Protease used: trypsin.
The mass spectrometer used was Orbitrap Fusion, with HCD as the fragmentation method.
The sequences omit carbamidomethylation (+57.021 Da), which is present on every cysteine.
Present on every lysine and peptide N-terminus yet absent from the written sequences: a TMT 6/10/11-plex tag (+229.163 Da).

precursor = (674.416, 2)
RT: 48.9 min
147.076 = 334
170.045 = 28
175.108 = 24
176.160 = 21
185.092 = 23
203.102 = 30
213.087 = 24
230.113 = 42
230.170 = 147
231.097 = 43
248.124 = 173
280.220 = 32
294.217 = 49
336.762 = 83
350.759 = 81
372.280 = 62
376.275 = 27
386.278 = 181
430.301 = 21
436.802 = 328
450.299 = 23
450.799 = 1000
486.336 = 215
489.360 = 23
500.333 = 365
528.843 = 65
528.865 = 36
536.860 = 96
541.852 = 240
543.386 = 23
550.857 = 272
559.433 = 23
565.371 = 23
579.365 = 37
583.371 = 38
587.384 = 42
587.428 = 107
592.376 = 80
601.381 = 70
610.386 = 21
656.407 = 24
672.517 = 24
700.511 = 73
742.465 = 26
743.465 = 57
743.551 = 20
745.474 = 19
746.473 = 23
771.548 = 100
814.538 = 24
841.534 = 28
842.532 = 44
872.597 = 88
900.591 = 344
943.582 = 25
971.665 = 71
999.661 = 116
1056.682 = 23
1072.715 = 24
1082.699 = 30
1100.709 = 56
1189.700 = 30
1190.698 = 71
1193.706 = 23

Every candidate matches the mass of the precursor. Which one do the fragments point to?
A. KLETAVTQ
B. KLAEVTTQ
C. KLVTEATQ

KLAEVTTQ, choice B.

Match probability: 99%
Marked peaks: 147.076 = y(1), 175.108 = internal TT-CO, 185.092 = internal TT-H2O, 203.102 = internal TT, 230.113 = y(2)-H2O, 230.170 = whole tag, 231.097 = y(2)-NH3, 248.124 = y(2), 450.799 = b(4)^2, 500.333 = b(5)^2, 541.852 = b(6)-H2O^2, 550.857 = b(6)^2, 559.433 = a(1), 587.428 = b(1), 592.376 = b(7)-H2O^2, 601.381 = b(7)^2, 672.517 = a(2), 700.511 = b(2), 743.551 = a(3), 771.548 = b(3), 872.597 = a(4), 900.591 = b(4), 971.665 = a(5), 999.661 = b(5), 1072.715 = a(6), 1082.699 = b(6)-H2O, 1100.709 = b(6)